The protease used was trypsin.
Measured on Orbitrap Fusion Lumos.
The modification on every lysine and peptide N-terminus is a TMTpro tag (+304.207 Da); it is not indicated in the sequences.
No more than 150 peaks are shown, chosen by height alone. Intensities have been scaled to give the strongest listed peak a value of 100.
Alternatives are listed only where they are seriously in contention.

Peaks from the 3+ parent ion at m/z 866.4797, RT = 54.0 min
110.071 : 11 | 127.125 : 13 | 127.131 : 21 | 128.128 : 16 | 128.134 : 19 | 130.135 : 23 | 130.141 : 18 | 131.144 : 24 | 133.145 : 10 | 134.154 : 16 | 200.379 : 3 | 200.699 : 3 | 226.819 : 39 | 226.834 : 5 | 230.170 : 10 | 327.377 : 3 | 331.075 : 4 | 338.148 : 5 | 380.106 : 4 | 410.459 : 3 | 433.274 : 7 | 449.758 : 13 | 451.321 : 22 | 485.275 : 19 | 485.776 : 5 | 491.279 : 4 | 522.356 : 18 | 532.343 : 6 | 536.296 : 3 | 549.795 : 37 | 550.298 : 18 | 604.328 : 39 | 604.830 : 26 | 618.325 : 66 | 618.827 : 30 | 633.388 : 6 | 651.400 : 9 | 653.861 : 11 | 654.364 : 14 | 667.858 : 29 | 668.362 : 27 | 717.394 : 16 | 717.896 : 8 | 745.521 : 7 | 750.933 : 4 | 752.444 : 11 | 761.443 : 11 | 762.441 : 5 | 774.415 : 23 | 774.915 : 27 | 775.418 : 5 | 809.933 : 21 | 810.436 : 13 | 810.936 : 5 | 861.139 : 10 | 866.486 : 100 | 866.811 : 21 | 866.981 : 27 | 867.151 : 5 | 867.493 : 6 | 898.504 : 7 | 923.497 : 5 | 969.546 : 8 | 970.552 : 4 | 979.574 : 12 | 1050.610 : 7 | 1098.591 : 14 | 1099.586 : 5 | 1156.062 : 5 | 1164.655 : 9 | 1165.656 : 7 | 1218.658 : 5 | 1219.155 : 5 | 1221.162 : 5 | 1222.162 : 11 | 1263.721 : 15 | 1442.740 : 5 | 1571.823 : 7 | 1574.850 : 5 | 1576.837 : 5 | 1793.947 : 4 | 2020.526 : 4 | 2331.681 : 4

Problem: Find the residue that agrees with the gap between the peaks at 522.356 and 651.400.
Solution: Peak-to-peak difference 129.044; matches glutamate (E), residue mass 129.043.

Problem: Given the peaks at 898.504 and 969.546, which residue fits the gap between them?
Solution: For a gap of 71.042, the match is alanine (A), with residue mass 71.037.

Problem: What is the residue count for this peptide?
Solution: 18 residues in total.

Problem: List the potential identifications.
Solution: QVTQHAEHVVNALNTEAK - 99%

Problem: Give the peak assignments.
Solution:
- 451.321: y1
- 522.356: y2
- 651.400: y3
- 752.444: y4
- 979.574: y6
- 1050.610: y7
- 1164.655: y8
- 1263.721: y9
- 433.274: b1
- 532.343: b2
- 633.388: b3
- 761.443: b4
- 898.504: b5
- 449.758: b5²⁺
- 969.546: b6
- 485.275: b6²⁺
- 1098.591: b7
- 549.795: b7²⁺
- 618.325: b8²⁺
- 667.858: b9²⁺
- 717.394: b10²⁺
- 774.415: b11²⁺
- 809.933: b12²⁺
- 923.497: b14²⁺
- 338.148: int(HAE)
- 110.071: immonium H
- 127.125: tag reporter
- 127.131: tag reporter
- 128.128: tag reporter
- 128.134: tag reporter
- 130.135: tag reporter
- 130.141: tag reporter
- 131.144: tag reporter
- 133.145: tag reporter
- 134.154: tag reporter
- 485.776: b6²⁺ 13C
- 550.298: b7²⁺ 13C
- 618.827: b8²⁺ 13C
- 668.362: b9²⁺ 13C
- 717.896: b10²⁺ 13C
- 762.441: b4 13C
- 774.915: b11²⁺ 13C
- 775.418: b11²⁺ 13C2
- 810.436: b12²⁺ 13C
- 810.936: b12²⁺ 13C2
- 970.552: b6 13C
- 1099.586: b7 13C
- 1165.656: y8 13C

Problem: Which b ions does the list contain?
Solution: b1, b2, b3, b4, b5, b6, b7, b8, b9, b10, b11, b12 and b14.

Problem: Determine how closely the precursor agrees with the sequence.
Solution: Expected m/z 866.4812; deviation -1.8 ppm.

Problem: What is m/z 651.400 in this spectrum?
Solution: m/z 651.400 is assigned as y3, that is, the last 3 residues (EAK), charge 1+.